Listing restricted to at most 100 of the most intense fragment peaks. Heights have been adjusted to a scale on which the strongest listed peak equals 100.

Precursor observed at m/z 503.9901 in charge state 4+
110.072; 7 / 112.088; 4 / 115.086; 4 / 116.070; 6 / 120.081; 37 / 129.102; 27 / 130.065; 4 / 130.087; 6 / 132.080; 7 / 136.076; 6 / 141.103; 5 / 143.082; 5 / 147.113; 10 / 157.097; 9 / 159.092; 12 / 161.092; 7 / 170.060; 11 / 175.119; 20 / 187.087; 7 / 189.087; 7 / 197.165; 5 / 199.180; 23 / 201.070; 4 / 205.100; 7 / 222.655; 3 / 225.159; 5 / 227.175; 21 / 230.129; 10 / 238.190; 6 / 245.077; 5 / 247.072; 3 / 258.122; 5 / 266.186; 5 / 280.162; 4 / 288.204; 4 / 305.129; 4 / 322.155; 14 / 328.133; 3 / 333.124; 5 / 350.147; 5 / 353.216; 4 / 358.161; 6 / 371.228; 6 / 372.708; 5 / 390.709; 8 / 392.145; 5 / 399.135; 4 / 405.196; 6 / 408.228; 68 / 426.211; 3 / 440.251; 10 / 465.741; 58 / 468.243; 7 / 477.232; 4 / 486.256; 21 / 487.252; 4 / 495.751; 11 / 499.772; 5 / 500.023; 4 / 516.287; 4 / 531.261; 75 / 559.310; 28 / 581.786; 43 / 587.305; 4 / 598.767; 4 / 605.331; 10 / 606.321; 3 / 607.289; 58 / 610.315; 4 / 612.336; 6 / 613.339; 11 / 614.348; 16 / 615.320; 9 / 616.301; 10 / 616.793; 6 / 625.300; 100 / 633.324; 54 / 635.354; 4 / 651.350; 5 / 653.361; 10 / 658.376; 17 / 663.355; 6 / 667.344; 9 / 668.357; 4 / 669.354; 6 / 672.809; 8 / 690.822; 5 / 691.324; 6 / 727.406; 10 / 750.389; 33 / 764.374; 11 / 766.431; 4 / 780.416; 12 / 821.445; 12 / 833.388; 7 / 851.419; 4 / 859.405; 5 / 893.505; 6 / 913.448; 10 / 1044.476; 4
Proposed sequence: KLEDFMSTMDANGERIR
Conf.: strong, 90%
Calculated mass: 2011.9455 Da; Error: -7.1 ppm; Explained intensity: 50%; Cleavages seen: 12 of 16; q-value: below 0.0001; From protein: Spectrin beta chain (Sptbn2, Q68FG2); Location: 1213-1229; Species: Mus musculus; Observed mass: 2011.931 Da
Matched peaks:
- 175.119: y1+
- 288.204: y2+
- 222.655: y3++
- 372.708: y6++
- 408.228: y7++
- 465.741: y8++
- 531.261: y9++
- 581.786: y10++
- 625.300: y11++
- 690.822: y12++
- 371.228: b3+
- 486.256: b4+
- 633.324: b5+
- 613.339: y5-NH3+
- 913.448: y8-NH3+
- 616.793: y11-NH3++
- 225.159: b2-NH3+
- 353.216: b3-H2O+
- 468.243: b4-H2O+
- 616.301: b5-NH3+
- 833.388: b7-H2O+
- 605.331: a5+
- 161.092: internal ST-CO
- 189.087: internal ST
- 245.077: internal ED
- 247.072: internal MD
- 358.161: internal LED
- 392.145: internal EDF
- 112.088: Imm-R-NH3
- 120.081: Imm-F
- 691.324: y12++ 13C

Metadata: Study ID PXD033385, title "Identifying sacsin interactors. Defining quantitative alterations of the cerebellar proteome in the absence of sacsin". The study's record names Homo sapiens and Mus musculus. Experimental condition: strain: C57BL/6; material: cerebellum; genotype: Sacs knockout; extract: whole tissue lysate (8 M urea); method: Orbitrap Exploris 480. The proteins were cleaved with trypsin. Note that fragmentation was by HCD.